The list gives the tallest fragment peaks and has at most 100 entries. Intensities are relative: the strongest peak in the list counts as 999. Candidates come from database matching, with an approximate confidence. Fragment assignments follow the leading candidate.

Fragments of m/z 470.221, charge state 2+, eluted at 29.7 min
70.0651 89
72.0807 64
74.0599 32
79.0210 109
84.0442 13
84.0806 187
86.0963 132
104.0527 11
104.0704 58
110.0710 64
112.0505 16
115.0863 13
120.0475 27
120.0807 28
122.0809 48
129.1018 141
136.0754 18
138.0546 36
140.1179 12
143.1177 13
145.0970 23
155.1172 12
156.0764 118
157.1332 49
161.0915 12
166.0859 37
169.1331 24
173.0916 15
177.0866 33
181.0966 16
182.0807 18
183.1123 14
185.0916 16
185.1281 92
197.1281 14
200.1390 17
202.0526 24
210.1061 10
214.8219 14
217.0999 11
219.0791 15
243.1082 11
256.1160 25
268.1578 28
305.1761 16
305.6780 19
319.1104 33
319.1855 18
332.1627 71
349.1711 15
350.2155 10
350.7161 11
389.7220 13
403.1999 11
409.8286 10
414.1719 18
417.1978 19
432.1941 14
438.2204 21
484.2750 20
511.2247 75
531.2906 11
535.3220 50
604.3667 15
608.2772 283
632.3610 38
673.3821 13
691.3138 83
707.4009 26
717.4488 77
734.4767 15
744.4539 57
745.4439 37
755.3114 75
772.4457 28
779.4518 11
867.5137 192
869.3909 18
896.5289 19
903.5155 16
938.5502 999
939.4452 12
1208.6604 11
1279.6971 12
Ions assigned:
156.08,y1 +H
243.11,y2 +S
414.17,y4 +GN
511.22,y5 +P
256.12,y5++
608.28,y6 +P
755.31,y7 +M(+15.99)
185.13,b2 +LA
332.16,b3 +M(+15.99)
691.31,y7-CH4SO
157.13,a2
438.22,parent-CH4SO++
70.07,P immonium
86.10,L/I immonium
104.05,M immonium
110.07,H immonium
Peptide call: LAM(+15.99)PPGNSH, confident
Bonds covered: 6 of 8
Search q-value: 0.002
Order not fixed by the main ion series: L1-A2, G6-N7

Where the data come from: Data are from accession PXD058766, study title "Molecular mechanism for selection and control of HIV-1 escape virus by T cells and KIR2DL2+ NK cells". Species listed for the study: Homo sapiens and Human immunodeficiency virus 1. Sample details: strain: CD4.221-C*12:02; material: B lymphoblastoid cells; treatment: HIV-1 NL4-3 infection; genotype: virus wild type; time: 3 days post infection; extract: HLA class I peptides (W6/32 immunoprecipitation); fraction: even fraction pool. The peptides under study were measured in the absence of a protease digestion step. The measurements were made on Q Exactive HF.